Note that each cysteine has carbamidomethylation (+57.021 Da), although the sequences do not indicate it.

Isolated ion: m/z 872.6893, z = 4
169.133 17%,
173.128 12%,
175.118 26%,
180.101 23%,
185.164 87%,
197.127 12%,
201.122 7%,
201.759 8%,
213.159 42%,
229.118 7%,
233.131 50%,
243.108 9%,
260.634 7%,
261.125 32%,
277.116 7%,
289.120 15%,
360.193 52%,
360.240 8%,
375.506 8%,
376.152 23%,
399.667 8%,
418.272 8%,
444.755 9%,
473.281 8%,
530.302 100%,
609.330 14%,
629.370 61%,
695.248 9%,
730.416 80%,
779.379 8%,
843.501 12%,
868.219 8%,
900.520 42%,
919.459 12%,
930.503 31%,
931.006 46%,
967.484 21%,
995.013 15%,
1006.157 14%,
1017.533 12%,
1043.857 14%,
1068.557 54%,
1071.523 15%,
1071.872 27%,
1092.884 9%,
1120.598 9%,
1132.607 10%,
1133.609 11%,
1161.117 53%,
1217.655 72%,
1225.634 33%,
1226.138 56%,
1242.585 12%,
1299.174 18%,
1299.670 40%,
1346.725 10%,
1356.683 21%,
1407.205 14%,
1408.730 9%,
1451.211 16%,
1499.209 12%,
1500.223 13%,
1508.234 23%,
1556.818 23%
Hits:
1. VIM[Oxidation]IDSTDFEGKFEFRPLEPGYGLTVGNALR: confident, 99%
PTMs: oxidation on M3 | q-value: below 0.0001 | Protein's organism: Flavobacterium johnsoniae | Precursor neutral mass: 3486.728 Da
Peaks accounted for:
ion	m/z
internal TV-CO	173.128
y1+	175.118
a2+	185.164
internal TV	201.122
b2+	213.159
internal ID	229.118
internal IM[Oxidation]-CO	233.131
internal GNA	243.108
internal IM[Oxidation]	261.125
internal FE	277.116
b3+	360.193
internal M[Oxidation]ID	376.152
b4+	473.281
y5+	530.302
y12++	609.330
y6+	629.370
y7+	730.416
y8+	843.501
y9+	900.520
y17++	930.503
y17++ iso1	931.006
y26+++	967.484
y18++	995.013
y19++	1068.557
b18++	1071.523
y11+	1120.598
y20++	1132.607
y21++	1161.117
y12+	1217.655
y22++	1225.634
y22++ iso1	1226.138
y23++	1299.174
y23++ iso1	1299.670
y24++	1356.683
y25++	1407.205
b27++	1508.234
y15+	1556.818

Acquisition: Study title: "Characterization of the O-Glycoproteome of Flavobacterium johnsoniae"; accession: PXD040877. The sample was prepared from Flavobacterium johnsoniae UW101. Recorded for this sample: strain: UW101; material: soluble fraction; extract: SDS-PAGE gel bands, trypsin digest. Proteolytic enzyme: trypsin. Spectra from Orbitrap Fusion Lumos.